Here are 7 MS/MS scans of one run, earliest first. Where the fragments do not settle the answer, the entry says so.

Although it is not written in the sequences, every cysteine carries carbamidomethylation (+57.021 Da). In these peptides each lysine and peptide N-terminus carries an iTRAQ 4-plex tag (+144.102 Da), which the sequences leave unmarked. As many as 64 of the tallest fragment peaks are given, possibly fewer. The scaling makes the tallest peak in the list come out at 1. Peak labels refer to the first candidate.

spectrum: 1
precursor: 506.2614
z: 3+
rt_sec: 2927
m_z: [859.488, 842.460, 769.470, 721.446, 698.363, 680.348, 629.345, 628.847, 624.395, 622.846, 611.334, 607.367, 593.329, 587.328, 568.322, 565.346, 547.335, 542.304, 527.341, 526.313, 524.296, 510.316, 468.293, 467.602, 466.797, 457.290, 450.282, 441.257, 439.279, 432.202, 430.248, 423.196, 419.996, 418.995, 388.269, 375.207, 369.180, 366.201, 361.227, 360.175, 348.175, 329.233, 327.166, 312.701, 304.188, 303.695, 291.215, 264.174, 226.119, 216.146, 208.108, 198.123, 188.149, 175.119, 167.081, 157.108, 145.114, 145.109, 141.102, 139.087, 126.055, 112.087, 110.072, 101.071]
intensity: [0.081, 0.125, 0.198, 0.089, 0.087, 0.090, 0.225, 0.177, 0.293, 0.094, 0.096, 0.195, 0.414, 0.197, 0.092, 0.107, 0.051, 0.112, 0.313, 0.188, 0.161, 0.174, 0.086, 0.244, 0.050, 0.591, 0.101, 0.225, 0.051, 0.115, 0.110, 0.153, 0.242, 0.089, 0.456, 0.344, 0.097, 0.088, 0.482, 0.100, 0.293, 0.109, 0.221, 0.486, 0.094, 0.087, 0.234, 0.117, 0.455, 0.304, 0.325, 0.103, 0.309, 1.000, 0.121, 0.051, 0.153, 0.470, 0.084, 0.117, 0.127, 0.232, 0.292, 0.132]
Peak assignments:
| m/z | ion |
|---|---|
| 101.071 | immonium Q |
| 112.087 | immonium R-NH3 |
| 145.109 | intact tag |
| 157.108 | y1-H2O |
| 175.119 | y1 |
| 188.149 | a1 |
| 216.146 | b1 |
| 264.174 | y4++ |
| 304.188 | y5-NH3++ |
| 312.701 | y5++ |
| 327.166 | int(PQT) |
| 361.227 | y6++ |
| 441.257 | b3 |
| 450.282 | int(PPVR) |
| 510.316 | y4-NH3 |
| 524.296 | b4-H2O |
| 527.341 | y4 |
| 542.304 | b4 |
| 547.335 | int(PPPVR) |
| 607.367 | y5-NH3 |
| 622.846 | b11-H3PO4++ |
| 624.395 | y5 |
| 698.363 | b6-H3PO4 |
| 721.446 | y6 |
Peptide matches:
1. APQTSS(ph)PPPVRR - 0.90
2. APQTS(ph)SPPPVRR - 0.10
These differ only in where the modification sits.
Chemical formula: C59[13C]3H106N20[15N]O21P | Calculated monoisotopic mass: 1515.7681 Da | Bonds covered: 7 of 11

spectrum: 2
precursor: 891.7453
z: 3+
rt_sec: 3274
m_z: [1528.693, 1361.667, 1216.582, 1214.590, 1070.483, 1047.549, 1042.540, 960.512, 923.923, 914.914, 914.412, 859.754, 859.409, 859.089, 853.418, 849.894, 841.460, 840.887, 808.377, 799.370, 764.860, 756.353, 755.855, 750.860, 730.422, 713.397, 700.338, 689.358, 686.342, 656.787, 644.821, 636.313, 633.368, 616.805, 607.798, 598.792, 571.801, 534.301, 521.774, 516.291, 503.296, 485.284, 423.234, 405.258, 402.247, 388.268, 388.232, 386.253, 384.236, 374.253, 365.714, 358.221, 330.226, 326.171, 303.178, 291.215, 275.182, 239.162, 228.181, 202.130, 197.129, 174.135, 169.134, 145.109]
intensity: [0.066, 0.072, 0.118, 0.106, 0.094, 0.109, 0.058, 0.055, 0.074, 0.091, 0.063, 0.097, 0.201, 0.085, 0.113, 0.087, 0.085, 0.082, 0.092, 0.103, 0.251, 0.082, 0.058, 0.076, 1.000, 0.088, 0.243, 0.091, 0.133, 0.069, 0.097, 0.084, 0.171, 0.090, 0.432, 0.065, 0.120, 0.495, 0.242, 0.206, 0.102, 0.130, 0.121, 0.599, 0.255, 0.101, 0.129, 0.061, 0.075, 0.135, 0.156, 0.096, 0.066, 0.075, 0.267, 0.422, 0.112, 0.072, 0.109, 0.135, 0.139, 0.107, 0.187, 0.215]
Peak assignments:
| m/z | ion |
|---|---|
| 145.109 | intact tag |
| 169.134 | int(PV-CO) |
| 174.135 | a1 |
| 197.129 | int(PV) |
| 202.130 | b1 |
| 275.182 | a2 |
| 291.215 | y1 |
| 303.178 | b2 |
| 326.171 | int(EPV) |
| 365.714 | y5++ |
| 374.253 | a3 |
| 384.236 | b3-H2O |
| 388.232 | y2-NH3 |
| 402.247 | b3 |
| 405.258 | y2 |
| 423.234 | b7++ |
| 485.284 | b4-H2O |
| 503.296 | b4 |
| 516.291 | y3-H2O |
| 521.774 | b9-H3PO4++ |
| 534.301 | y3 |
| 607.798 | b11-H3PO4++ |
| 633.368 | y4 |
| 636.313 | b12-H3PO4++ |
| 656.787 | b11++ |
| 689.358 | b6 |
| 700.338 | b13-H3PO4++ |
| 713.397 | y5-NH3 |
| 730.422 | y5 |
| 764.860 | b14-H3PO4++ |
| 808.377 | b15-H3PO4++ |
| 841.460 | y6-H2O |
| 859.089 | precursor-H3PO4+++ |
| 960.512 | y7 |
| 1042.540 | b9-H3PO4 |
| 1047.549 | y8 |
| 1214.590 | b11-H3PO4 |
| 1361.667 | y11 |
Peptide matches:
1. GTVTGERQS(ph)GDGQESTEPVENK - 0.99
Chemical formula: C99[13C]6H174N31[15N]2O46P | Calculated monoisotopic mass: 2672.2170 Da | Bonds covered: 14 of 21

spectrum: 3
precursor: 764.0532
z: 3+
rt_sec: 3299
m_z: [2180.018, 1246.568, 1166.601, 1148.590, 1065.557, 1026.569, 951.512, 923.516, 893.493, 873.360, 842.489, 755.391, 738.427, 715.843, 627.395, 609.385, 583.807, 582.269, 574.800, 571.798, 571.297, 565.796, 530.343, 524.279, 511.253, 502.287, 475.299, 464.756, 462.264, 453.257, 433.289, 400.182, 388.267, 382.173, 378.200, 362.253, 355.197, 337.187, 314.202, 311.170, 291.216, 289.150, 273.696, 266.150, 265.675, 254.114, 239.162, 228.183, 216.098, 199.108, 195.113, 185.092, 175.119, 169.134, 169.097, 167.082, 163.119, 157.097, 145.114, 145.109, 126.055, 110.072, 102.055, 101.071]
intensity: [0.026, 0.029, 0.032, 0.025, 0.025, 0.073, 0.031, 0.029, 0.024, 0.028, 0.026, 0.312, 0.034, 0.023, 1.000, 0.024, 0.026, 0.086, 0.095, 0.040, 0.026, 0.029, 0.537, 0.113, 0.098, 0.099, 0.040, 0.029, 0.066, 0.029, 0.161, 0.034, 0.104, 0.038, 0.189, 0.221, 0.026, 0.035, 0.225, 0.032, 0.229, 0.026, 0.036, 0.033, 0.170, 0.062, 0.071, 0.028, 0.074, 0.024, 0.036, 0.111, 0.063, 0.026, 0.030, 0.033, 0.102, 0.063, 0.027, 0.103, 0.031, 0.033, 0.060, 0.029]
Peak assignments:
| m/z | ion |
|---|---|
| 101.071 | immonium Q |
| 145.109 | intact tag |
| 157.097 | int(PS-CO) |
| 167.082 | int(PS-H2O) |
| 169.097 | int(PA) |
| 185.092 | int(PS) |
| 195.113 | int(PP) |
| 199.108 | int(TP) |
| 216.098 | int(NT) |
| 265.675 | y4++ |
| 266.150 | int(PPA) |
| 291.216 | y1 |
| 311.170 | int(PVN) |
| 314.202 | y5++ |
| 337.187 | int(PPAA) |
| 362.253 | y2 |
| 378.200 | b6-H3PO4++ |
| 400.182 | int(NTPS) |
| 433.289 | y3 |
| 502.287 | b3 |
| 530.343 | y4 |
| 582.269 | b9++ |
| 583.807 | b10-H3PO4++ |
| 627.395 | y5 |
| 738.427 | y6-NH3 |
| 755.391 | b6-H3PO4 |
| 842.489 | y7 |
| 951.512 | b8-H3PO4 |
| 1026.569 | y9 |
| 1065.557 | b9-H3PO4 |
| 1166.601 | b10-H3PO4 |
| 1246.568 | b10-H2O |
Peptide matches:
1. NSRPSS(ph)PVNTPSSQPPAAK - 0.85
2. NSRPS(ph)SPVNTPSSQPPAAK - 0.15
These differ only in where the modification sits.
Chemical formula: C88[13C]6H157N28[15N]2O34P | Calculated monoisotopic mass: 2289.1358 Da | Bonds covered: 9 of 18

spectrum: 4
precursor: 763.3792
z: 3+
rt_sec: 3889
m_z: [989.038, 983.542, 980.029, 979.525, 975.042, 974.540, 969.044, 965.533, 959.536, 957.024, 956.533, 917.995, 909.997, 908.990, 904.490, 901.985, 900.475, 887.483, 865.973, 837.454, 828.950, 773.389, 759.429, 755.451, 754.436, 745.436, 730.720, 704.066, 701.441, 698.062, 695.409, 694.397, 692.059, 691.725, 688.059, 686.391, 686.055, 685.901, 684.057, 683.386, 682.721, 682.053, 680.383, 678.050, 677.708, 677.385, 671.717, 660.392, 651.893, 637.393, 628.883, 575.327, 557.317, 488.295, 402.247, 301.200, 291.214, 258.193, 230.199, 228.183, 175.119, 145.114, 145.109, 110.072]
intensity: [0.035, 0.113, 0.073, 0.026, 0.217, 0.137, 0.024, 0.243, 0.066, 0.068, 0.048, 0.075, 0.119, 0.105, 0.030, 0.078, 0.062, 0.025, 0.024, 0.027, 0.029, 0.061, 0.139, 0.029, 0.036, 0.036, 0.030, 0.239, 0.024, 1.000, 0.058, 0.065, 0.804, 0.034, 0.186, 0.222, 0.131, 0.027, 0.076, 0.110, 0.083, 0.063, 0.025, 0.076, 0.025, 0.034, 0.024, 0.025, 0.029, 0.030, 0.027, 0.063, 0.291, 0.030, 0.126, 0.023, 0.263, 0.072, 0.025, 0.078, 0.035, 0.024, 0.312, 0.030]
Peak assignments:
| m/z | ion |
|---|---|
| 145.109 | intact tag |
| 230.199 | a1 |
| 258.193 | b1 |
| 291.214 | y1 |
| 402.247 | y2-NH3 |
| 488.295 | y3-H3PO4 |
| 575.327 | y4-H3PO4 |
| 651.893 | b10-NH3++ |
| 660.392 | b10++ |
| 701.441 | b5 |
| 730.720 | precursor-H3PO4+++ |
| 755.451 | b6-NH3 |
| 759.429 | b12-H3PO4++ |
Peptide matches:
1. LSSLRASTSKS(ph)ESS(ph)QK - 0.35
2. LSSLRASTSKS(ph)ES(ph)SQK - 0.20
3. LSSLRAS(ph)TSKSESS(ph)QK - 0.10
4. LSSLRASTS(ph)KSESS(ph)QK - 0.05
5. none of these - 0.30
These differ only in where the modification sits.

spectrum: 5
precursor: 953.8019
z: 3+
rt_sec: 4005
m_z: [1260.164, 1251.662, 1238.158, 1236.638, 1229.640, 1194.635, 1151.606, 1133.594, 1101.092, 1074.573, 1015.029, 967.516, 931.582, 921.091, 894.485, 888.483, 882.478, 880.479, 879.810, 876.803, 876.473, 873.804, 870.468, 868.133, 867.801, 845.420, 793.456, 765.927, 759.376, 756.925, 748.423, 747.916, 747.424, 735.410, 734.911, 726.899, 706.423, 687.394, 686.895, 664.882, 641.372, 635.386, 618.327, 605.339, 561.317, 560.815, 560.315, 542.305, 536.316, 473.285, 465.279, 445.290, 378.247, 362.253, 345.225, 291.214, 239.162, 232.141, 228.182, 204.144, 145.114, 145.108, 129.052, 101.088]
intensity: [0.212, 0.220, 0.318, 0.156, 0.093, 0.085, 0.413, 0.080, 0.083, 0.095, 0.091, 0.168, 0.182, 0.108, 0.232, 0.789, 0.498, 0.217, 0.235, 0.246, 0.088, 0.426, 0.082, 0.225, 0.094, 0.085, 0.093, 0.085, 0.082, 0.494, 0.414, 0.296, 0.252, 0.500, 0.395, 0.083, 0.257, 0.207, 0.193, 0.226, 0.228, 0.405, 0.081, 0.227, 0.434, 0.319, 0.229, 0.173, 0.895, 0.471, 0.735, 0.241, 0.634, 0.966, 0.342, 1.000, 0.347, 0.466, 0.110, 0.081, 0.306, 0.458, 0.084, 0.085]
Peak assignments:
| m/z | ion |
|---|---|
| 145.108 | intact tag |
| 204.144 | a1 |
| 232.141 | b1 |
| 291.214 | y1 |
| 345.225 | b2 |
| 378.247 | y2 |
| 445.290 | a3 |
| 465.279 | y3 |
| 473.285 | b3 |
| 536.316 | y4 |
| 542.305 | b4-H2O |
| 560.315 | b4 |
| 635.386 | y5 |
| 641.372 | b5-H2O |
| 686.895 | b10-H3PO4++ |
| 687.394 | b10-H3PO4++ isotope |
| 706.423 | y6 |
| 793.456 | y7 |
| 880.479 | y8 |
| 931.582 | b6 |
| 967.516 | y9 |
| 1133.594 | y11-H2O |
| 1151.606 | y11 |
Peptide matches:
1. SIQSVKTS(ph)RDAS(ph)PSSSSAVASSK - 0.55
2. SIQSVKT(ph)SRDAS(ph)PSSSSAVASSK - 0.30
3. SIQSVKTS(ph)RDASPS(ph)SSSAVASSK - 0.05
These differ only in where the modification sits.

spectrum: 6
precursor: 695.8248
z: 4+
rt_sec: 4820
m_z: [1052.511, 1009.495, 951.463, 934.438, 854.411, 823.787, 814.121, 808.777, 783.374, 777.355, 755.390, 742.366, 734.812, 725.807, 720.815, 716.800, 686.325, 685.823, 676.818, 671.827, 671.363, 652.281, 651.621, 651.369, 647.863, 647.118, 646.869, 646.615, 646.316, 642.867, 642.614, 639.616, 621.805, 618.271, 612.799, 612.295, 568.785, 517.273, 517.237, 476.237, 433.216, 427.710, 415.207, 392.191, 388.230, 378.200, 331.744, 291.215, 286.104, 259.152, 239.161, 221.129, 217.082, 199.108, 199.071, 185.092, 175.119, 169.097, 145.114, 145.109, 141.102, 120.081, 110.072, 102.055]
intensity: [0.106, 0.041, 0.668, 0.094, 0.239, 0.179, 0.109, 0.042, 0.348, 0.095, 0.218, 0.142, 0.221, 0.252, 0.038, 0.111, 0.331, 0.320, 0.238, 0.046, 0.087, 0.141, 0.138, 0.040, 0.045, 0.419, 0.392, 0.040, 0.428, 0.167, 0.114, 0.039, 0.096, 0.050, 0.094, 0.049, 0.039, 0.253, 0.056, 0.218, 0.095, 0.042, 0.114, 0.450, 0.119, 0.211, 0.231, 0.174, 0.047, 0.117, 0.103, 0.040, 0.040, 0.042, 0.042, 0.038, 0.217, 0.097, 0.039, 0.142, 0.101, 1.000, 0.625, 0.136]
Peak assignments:
| m/z | ion |
|---|---|
| 102.055 | immonium E |
| 110.072 | immonium H |
| 120.081 | immonium F |
| 141.102 | int(PA-CO) |
| 145.109 | intact tag |
| 169.097 | int(PA) |
| 175.119 | y1 |
| 185.092 | int(SP) |
| 199.071 | int(SE-H2O) |
| 199.108 | int(PT) |
| 217.082 | int(SE) |
| 259.152 | b1 |
| 378.200 | b6-H3PO4++ |
| 388.230 | y3 |
| 392.191 | y6++ |
| 415.207 | b3-H2O |
| 427.710 | y7++ |
| 433.216 | b3 |
| 476.237 | y8++ |
| 517.237 | b8-H2O++ |
| 517.273 | y4 |
| 646.316 | y5 |
| 685.823 | b12-H3PO4++ |
| 686.325 | b12-H3PO4++ isotope |
| 725.807 | b12-H2O++ |
| 734.812 | b12++ |
| 742.366 | b13-H3PO4++ |
| 755.390 | b6-H3PO4 |
| 783.374 | y6 |
| 854.411 | y7 |
| 934.438 | y8-NH3 |
| 951.463 | y8 |
| 1052.511 | y9 |
Peptide matches:
1. NSSPRS(ph)PTNSSEIFTPAHEENVR - 0.90
Chemical formula: C110[13C]3H179N35[15N]O44P | Calculated monoisotopic mass: 2779.2685 Da | Bonds covered: 11 of 22

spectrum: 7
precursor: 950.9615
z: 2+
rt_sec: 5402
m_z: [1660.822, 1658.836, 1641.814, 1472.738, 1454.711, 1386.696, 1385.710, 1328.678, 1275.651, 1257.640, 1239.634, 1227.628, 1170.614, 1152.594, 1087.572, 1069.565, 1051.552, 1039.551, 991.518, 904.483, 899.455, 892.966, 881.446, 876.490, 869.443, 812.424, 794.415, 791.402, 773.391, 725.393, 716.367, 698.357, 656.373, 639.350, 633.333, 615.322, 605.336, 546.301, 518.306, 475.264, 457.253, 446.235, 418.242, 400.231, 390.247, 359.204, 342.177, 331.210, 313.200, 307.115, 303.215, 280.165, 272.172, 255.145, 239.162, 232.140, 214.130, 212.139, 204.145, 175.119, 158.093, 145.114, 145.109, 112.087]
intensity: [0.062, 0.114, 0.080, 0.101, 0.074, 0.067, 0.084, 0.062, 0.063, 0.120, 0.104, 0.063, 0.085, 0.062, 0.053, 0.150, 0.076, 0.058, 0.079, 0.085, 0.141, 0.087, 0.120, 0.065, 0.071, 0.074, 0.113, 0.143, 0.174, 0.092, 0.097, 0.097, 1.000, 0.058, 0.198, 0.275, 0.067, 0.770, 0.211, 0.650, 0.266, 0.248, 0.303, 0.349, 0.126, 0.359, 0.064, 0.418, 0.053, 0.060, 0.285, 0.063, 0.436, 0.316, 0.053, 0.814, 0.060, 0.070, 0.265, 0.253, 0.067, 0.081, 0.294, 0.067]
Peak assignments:
| m/z | ion |
|---|---|
| 112.087 | immonium R-NH3 |
| 145.109 | intact tag |
| 158.093 | y1-NH3 |
| 175.119 | y1 |
| 204.145 | a1 |
| 232.140 | b1 |
| 255.145 | y2-NH3 |
| 272.172 | y2 |
| 303.215 | a2 |
| 313.200 | b2-H2O |
| 331.210 | b2 |
| 342.177 | y3-NH3 |
| 359.204 | y3 |
| 390.247 | a3 |
| 400.231 | b3-H2O |
| 418.242 | b3 |
| 446.235 | y4 |
| 457.253 | b4-H2O |
| 475.264 | b4 |
| 518.306 | a5 |
| 546.301 | b5 |
| 605.336 | a6 |
| 615.322 | b6-H2O |
| 633.333 | b6 |
| 639.350 | y6-NH3 |
| 656.373 | y6 |
| 716.367 | b7-H2O |
| 725.393 | y7-H3PO4 |
| 773.391 | b8-H2O |
| 791.402 | b8 |
| 812.424 | y8-H3PO4 |
| 876.490 | a9 |
| 899.455 | y9-H3PO4 |
| 904.483 | b9 |
| 991.518 | b10 |
| 1069.565 | y11-H3PO4 |
| 1170.614 | y12-H3PO4 |
| 1257.640 | y13-H3PO4 |
| 1328.678 | y14-H3PO4 |
| 1385.710 | y15-H3PO4 |
| 1472.738 | y16-H3PO4 |
Peptide matches:
1. SVSGASTGLSSS(ph)PLSSPR - 0.95
Chemical formula: C72[13C]3H130N22[15N]O32P | Calculated monoisotopic mass: 1899.9061 Da | Bonds covered: 14 of 17

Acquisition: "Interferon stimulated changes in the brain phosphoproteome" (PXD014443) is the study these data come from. The sample was taken from Mus musculus. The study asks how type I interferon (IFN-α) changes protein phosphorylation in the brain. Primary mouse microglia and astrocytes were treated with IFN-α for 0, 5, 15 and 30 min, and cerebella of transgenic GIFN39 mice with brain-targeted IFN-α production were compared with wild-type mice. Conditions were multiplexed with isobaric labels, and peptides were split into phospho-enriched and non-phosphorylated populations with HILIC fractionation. Conditions of this sample: material: primary astrocytes; extract: singly phosphorylated peptides; fraction: 2. The enzyme used for digestion was trypsin. Data acquired on Q Exactive.